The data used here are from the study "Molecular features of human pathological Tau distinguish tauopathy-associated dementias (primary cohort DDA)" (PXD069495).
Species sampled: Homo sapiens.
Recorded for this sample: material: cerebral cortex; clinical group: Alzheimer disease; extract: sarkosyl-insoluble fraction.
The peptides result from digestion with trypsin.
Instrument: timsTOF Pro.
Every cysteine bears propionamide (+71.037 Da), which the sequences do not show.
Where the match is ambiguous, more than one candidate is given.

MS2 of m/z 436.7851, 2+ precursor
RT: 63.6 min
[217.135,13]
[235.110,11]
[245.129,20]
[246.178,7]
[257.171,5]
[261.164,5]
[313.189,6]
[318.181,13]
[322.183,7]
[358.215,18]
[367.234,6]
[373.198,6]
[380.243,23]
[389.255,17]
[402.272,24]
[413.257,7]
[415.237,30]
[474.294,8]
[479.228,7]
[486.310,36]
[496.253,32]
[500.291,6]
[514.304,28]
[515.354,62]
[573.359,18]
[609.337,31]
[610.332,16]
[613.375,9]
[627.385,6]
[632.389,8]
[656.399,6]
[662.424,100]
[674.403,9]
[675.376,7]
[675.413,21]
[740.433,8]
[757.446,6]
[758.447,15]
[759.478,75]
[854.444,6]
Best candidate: IPFIGVVK
Probability: 99%
Other possibilities: none
Chemical formula: C44H73N9O9; Measured neutral mass: 871.556 Da; Cleavage: one end was not made by the enzyme
Ion assignments: internal PF-CO = 217.14, internal PF = 245.13, y2 = 246.18, internal FIG = 318.18, b3 = 358.22, y7(2+) = 380.24, y4 = 402.27, internal PFIG = 415.24, internal PFIGV = 514.30, y5 = 515.35, internal PFIGVV = 613.38, b6 = 627.39, y6 = 662.42, y7 = 759.48